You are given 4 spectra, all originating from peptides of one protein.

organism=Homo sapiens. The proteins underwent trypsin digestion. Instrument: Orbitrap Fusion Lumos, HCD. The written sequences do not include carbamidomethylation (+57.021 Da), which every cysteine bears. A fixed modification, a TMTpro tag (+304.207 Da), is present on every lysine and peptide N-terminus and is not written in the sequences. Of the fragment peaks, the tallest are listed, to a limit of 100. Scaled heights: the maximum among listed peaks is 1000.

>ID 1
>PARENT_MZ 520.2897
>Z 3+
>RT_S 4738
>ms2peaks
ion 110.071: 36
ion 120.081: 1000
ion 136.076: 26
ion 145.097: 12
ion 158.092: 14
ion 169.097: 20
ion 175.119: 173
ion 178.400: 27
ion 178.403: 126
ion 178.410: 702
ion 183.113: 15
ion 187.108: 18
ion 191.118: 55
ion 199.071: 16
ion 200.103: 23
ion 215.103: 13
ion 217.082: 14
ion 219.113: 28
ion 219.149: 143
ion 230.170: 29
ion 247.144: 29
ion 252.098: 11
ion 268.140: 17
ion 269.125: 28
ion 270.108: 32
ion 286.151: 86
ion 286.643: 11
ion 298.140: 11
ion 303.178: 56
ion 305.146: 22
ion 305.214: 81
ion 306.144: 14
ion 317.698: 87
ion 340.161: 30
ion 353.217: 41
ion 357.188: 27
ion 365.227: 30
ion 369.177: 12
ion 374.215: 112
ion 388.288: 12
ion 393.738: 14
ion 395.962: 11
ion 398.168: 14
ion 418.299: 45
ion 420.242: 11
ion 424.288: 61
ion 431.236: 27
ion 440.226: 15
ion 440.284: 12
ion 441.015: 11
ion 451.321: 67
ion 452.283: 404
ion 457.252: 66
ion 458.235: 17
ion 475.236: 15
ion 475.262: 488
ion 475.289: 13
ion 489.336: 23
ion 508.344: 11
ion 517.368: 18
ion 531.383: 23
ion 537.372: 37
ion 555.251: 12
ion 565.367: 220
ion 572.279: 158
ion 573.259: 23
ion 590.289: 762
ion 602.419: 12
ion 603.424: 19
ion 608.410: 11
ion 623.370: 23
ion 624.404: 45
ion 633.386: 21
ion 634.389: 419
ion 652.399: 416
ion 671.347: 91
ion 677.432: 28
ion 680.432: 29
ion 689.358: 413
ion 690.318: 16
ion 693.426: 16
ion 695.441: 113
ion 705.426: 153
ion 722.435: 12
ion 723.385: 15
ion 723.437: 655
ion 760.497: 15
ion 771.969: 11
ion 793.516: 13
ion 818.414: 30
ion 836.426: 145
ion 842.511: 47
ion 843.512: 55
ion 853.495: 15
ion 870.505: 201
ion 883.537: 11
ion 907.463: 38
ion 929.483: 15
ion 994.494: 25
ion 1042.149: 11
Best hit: FLSAFVDTAQR
Chance of being right: 0.99
What each peak is:
175.119 → y1
303.178 → y2
374.215 → y3
475.262 → y4
590.289 → y5
689.358 → y6
836.426 → y7
907.463 → y8
994.494 → y9
452.283 → b1
565.367 → b2
652.399 → b3
723.437 → b4
870.505 → b5
158.092 → y1-NH3
286.151 → y2-NH3
357.188 → y3-NH3
457.252 → y4-H2O
458.235 → y4-NH3
572.279 → y5-H2O
573.259 → y5-NH3
286.643 → y5-H2O^2
671.347 → y6-H2O
818.414 → y7-H2O
634.389 → b3-H2O
705.426 → b4-H2O
424.288 → a1
537.372 → a2
624.404 → a3
695.441 → a4
842.511 → a5
187.108 → internal VD-CO
191.118 → internal AF-CO
199.071 → internal DT-H2O
200.103 → internal AQ
215.103 → internal VD
217.082 → internal DT
219.113 → internal AF
219.149 → internal FV-CO
247.144 → internal FV
306.144 → internal SAF
120.081 → Imm-F
305.214 → whole tag

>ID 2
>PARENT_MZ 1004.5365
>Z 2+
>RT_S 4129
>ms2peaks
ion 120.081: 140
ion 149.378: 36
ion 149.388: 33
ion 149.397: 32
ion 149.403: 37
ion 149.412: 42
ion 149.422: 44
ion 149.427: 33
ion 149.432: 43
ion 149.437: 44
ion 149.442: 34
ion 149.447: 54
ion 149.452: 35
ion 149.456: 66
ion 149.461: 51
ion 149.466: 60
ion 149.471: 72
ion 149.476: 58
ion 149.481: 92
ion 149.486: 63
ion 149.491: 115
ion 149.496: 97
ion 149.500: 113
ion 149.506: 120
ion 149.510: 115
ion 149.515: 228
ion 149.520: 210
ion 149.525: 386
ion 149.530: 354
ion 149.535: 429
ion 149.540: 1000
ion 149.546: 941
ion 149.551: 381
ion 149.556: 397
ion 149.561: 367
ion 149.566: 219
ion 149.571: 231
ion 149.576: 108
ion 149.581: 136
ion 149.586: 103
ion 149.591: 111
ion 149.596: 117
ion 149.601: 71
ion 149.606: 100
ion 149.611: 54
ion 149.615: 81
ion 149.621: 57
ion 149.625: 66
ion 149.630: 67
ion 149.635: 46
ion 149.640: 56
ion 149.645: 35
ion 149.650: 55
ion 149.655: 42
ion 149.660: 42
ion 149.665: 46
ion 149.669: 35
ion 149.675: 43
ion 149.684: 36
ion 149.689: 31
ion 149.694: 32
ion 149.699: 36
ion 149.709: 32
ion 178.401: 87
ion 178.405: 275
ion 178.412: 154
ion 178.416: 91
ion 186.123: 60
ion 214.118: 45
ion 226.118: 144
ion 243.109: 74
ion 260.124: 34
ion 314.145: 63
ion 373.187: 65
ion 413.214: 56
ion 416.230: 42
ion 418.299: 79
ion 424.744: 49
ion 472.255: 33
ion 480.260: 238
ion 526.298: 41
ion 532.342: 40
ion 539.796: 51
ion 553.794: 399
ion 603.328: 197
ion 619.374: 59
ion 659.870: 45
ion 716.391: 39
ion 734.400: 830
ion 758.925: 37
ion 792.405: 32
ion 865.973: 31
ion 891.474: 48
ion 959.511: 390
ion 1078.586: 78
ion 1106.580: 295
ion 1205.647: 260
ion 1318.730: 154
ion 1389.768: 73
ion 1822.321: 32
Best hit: LNSDPQFVLAQNVGTT
Chance of being right: 0.99
What each peak is:
418.299 → b1
532.342 → b2
619.374 → b3
734.400 → b4
959.511 → b6
1106.580 → b7
1205.647 → b8
1318.730 → b9
1389.768 → b10
260.124 → y3-H2O
716.391 → b4-H2O
1078.586 → a7
120.081 → Imm-F

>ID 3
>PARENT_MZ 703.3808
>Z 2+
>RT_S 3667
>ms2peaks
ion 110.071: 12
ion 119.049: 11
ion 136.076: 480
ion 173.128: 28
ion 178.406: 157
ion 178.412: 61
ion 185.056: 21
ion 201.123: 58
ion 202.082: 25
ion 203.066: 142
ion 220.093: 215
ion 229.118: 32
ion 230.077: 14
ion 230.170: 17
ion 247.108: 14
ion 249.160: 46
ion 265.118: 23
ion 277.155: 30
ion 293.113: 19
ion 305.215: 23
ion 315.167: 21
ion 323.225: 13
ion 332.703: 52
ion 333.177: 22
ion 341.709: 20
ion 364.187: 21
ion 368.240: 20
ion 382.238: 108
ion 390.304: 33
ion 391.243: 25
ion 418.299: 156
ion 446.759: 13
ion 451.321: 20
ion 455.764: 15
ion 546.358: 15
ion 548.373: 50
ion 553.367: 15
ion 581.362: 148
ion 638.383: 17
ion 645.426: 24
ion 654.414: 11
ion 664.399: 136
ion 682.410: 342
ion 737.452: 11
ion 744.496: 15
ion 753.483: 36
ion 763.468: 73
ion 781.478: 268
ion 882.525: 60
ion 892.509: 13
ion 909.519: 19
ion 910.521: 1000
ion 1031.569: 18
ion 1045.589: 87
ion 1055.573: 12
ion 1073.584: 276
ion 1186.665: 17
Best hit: LYTVEYLSN
Chance of being right: 0.99
What each peak is:
220.093 → y2
333.177 → y3
418.299 → b1
581.362 → b2
682.410 → b3
781.478 → b4
910.521 → b5
1073.584 → b6
1186.665 → b7
202.082 → y2-H2O
203.066 → y2-NH3
315.167 → y3-H2O
664.399 → b3-H2O
763.468 → b4-H2O
892.509 → b5-H2O
1055.573 → b6-H2O
390.304 → a1
553.367 → a2
654.414 → a3
753.483 → a4
882.525 → a5
1045.589 → a6
173.128 → internal TV-CO
201.123 → internal TV
229.118 → internal VE
247.108 → internal YT-H2O
249.160 → internal YL-CO
265.118 → internal YT
277.155 → internal YL
293.113 → internal EY
364.187 → internal YTV
136.076 → Imm-Y
305.215 → whole tag

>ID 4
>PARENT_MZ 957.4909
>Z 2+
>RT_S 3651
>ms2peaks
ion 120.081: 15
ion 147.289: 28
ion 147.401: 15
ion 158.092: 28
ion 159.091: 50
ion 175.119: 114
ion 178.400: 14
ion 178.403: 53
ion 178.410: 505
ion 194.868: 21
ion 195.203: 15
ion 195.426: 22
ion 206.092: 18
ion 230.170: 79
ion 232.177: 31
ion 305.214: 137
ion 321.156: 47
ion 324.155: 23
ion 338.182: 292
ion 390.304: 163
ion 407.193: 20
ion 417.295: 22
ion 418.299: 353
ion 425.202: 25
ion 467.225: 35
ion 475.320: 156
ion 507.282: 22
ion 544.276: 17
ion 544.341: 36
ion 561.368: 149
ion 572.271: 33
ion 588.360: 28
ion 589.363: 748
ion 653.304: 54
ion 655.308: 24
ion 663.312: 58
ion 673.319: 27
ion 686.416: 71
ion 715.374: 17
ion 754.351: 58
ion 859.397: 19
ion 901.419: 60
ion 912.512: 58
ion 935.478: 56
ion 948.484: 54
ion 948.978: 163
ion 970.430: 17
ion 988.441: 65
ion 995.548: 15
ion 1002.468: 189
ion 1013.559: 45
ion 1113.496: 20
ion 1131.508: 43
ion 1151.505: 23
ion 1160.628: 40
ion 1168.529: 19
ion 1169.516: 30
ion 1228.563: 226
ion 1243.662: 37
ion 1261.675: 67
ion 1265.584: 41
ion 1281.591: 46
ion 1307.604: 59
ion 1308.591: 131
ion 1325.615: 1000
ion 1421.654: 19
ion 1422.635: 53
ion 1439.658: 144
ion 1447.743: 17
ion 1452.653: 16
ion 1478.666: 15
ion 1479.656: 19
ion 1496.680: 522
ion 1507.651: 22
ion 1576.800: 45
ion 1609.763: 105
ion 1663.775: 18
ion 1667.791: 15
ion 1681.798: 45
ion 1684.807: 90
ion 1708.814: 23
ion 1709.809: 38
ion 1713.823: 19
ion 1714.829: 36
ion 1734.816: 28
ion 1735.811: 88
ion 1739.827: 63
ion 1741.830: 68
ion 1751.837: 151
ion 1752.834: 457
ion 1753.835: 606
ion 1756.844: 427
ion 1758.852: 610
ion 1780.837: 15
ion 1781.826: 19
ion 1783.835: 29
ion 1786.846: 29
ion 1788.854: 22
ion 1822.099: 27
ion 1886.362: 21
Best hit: LGNPPETFTWEYR
Chance of being right: 0.99
What each peak is:
175.119 → y1
338.182 → y2
467.225 → y3
653.304 → y4
754.351 → y5
901.419 → y6
1002.468 → y7
1131.508 → y8
1228.563 → y9
1325.615 → y10
663.312 → y10^2
1439.658 → y11
1496.680 → y12
418.299 → b1
475.320 → b2
589.363 → b3
686.416 → b4
912.512 → b6
1013.559 → b7
1160.628 → b8
1261.675 → b9
1447.743 → b10
1576.800 → b11
158.092 → y1-NH3
321.156 → y2-NH3
1113.496 → y8-H2O
1307.604 → y10-H2O
1308.591 → y10-NH3
1421.654 → y11-H2O
1422.635 → y11-NH3
1478.666 → y12-H2O
1479.656 → y12-NH3
995.548 → b7-H2O
1243.662 → b9-H2O
390.304 → a1
561.368 → a3
948.484 → precursor-H2O^2
948.978 → precursor-NH3^2
324.155 → internal PPE
425.202 → internal PPET
572.271 → internal PPETF
673.319 → internal PPETFT
120.081 → Imm-F
159.091 → Imm-W
305.214 → whole tag

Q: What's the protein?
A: Bleomycin hydrolase (BLMH, Q13867).

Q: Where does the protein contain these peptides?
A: LNSDPQFVLAQNVGTT (18-33), FLSAFVDTAQR (114-124), LGNPPETFTWEYR (224-236), LYTVEYLSN (283-291).

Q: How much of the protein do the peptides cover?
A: Covered: 49 of 455 residues = 11%.